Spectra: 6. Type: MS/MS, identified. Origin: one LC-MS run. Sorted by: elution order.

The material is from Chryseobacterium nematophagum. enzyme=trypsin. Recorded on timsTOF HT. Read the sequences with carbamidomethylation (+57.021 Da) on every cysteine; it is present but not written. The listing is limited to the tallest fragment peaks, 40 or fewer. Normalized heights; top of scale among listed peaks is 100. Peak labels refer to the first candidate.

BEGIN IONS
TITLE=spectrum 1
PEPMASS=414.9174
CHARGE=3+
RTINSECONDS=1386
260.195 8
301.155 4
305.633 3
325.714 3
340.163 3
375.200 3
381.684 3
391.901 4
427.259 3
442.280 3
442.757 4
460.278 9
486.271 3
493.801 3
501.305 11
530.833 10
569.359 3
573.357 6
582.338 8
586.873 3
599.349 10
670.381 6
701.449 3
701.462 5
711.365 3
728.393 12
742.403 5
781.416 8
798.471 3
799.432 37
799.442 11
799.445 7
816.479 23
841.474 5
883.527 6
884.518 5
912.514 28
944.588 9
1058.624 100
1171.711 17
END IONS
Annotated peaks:
mz,ion
260.195,y2 +IK
460.278,y4 +EA
573.357,y5 +L
701.462,y6 +K
816.479,y7 +D
944.588,y8 +K
501.305,y9++ +G
1058.624,y10 +G
1171.711,y11 +L
427.259,b5
670.381,b7 +DK
912.514,b9 +LE
798.471,y7-H2O
799.445,y7-NH3
884.518,a9
Assignment: ALGGKDKLEAIK (0.99)
Calculated monoisotopic mass: 1241.7343 Da; Backbone bonds with an ion: 10 of 11

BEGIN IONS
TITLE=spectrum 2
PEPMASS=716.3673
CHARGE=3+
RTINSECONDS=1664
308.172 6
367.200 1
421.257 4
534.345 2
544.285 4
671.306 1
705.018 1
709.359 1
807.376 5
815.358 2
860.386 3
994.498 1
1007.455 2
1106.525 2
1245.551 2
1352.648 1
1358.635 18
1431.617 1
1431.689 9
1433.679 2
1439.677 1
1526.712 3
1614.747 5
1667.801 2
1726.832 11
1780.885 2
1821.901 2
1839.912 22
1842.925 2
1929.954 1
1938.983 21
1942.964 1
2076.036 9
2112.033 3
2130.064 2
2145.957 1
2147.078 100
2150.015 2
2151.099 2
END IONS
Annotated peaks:
mz,ion
367.200,y3 +YGK
709.359,y6 +DNL
994.498,y8 +ER
1352.648,y11 +TQE
1439.677,y12 +S
1526.712,y13 +S
807.376,y14++ +S
1726.832,y15 +I
1839.912,y16 +L
1938.983,y17 +V
2076.036,y18 +H
308.172,b3 +AHV
421.257,b4 +L
534.345,b5 +I
1667.801,b15
1780.885,b16 +L
1821.901,y16-H2O
2147.078,p
Assignment: AHVLISSSTQEERDNLYGK (0.99)
Calculated monoisotopic mass: 2146.0655 Da; Backbone bonds with an ion: 12 of 18

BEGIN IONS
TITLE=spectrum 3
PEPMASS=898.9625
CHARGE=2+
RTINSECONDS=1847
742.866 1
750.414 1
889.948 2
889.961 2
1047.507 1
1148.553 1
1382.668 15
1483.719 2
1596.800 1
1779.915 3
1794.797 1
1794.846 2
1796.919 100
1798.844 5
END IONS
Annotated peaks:
mz,ion
1047.507,y10
1148.553,y11 +T
1382.668,y13 +PH
1483.719,y14 +T
1596.800,y15 +L
750.414,b7
889.961,p-H2O++
1796.919,p
Assignment: ISLTPHTGASTLEAQDR (0.90)
Calculated monoisotopic mass: 1795.9064 Da; Backbone bonds with an ion: 5 of 16

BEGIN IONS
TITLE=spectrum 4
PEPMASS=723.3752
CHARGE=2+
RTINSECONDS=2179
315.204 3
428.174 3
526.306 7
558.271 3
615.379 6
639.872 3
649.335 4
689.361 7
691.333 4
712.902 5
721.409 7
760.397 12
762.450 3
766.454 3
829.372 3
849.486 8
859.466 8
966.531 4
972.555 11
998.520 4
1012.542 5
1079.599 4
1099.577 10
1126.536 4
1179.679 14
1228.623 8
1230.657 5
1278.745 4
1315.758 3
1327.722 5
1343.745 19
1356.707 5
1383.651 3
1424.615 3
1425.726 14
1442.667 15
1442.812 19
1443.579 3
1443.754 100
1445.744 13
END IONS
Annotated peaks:
mz,ion
315.204,y3 +PAK
526.306,y5 +PN
689.361,y6 +Y
760.397,y7 +A
859.466,y8 +V
972.555,y9 +L
Assignment: SDDGVLVAYPNPAK (0.90)
Calculated monoisotopic mass: 1444.7198 Da; Backbone bonds with an ion: 6 of 13
Probably co-isolated: SKESYSFGAGLIGK (2+), giving y8 762.450, b7 829.372, y9 849.486, y10 1012.542, y11 1099.577, y12 1228.623

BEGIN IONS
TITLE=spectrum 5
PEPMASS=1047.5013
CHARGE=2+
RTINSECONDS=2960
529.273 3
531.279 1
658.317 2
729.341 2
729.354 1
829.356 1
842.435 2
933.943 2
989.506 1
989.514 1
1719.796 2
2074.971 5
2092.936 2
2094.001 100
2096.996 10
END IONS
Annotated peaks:
mz,ion
529.273,y4
658.317,y5 +E
729.354,y6 +A
842.435,y7 +I
989.506,y8 +F
1719.796,y14
933.943,y15++ +F
829.356,b7
2094.001,p
Assignment: NIFSHDDYLFIAEPEQR (0.90)
Calculated monoisotopic mass: 2092.9854 Da; Backbone bonds with an ion: 8 of 16

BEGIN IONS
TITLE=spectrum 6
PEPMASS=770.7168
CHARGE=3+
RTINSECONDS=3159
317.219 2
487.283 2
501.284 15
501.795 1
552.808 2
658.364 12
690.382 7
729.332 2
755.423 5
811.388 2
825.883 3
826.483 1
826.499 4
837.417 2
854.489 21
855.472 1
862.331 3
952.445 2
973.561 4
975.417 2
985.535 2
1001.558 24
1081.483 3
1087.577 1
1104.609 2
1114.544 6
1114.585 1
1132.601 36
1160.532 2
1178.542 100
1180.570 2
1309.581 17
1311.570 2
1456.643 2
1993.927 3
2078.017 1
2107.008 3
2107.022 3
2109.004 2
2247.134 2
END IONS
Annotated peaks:
mz,ion
317.219,y3 +IGK
690.382,y6 +PFE
837.417,y7 +M[Oxidation]
952.445,y8 +D
1081.483,y9 +E
1178.542,y10 +P
1309.581,y11 +M
1456.643,y12 +F
658.364,b6
755.423,b7 +P
854.489,b8 +V
1001.558,b9 +F
501.284,b9++
1132.601,b10 +M
1993.927,b17
2107.008,b18 +I
1114.544,y10-CH4SO
1160.532,y10-H2O
1114.585,b10-H2O
826.499,a8
973.561,a9
1104.609,a10
Assignment: FGRPTVPVFMPEDM[Oxidation]PFEIGK (0.99)
Calculated monoisotopic mass: 2309.1224 Da; Backbone bonds with an ion: 11 of 19